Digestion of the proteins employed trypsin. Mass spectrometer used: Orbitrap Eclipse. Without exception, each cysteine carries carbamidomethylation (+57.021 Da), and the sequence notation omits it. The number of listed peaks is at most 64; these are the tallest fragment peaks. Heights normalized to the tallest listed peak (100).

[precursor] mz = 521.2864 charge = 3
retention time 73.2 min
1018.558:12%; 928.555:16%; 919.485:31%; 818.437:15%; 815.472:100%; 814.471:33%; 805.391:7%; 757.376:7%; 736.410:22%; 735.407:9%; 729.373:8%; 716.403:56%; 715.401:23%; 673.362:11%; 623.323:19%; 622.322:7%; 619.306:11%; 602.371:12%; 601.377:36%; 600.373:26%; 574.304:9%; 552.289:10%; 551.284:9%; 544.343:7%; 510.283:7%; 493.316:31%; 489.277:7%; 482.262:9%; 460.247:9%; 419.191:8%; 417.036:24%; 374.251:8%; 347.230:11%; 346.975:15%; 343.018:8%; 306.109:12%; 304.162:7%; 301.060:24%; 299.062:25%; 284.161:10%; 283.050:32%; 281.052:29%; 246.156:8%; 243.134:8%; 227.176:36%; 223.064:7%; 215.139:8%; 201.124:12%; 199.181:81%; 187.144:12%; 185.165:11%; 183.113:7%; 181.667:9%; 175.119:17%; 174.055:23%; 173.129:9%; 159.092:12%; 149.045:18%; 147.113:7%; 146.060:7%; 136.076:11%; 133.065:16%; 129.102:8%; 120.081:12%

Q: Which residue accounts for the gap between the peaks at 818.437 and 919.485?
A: The observed gap, 101.048, agrees with the residue mass of threonine (T), 101.048.

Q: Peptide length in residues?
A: Its length is 14 residues.

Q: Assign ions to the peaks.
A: 173.129 (a2), 175.119 (y1), 183.113 (b2-H2O), 201.124 (b2), 246.156 (y2), 284.161 (b3-H2O), 374.251 (y3), 460.247 (y8 2+), 489.277 (y4), 574.304 (y10 2+), 818.437 (y7), 919.485 (y8), 1018.558 (y9)

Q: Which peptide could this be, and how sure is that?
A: LSTLEVTSEIDKAR
Certainty: 99%
Probable co-eluting peptide: LLVDGPVLSK/2 at m/z 520.82, with 147.113 (y1), 227.176 (b2), 347.230 (y3), 600.373 (y6), 715.401 (y7), 814.471 (y8)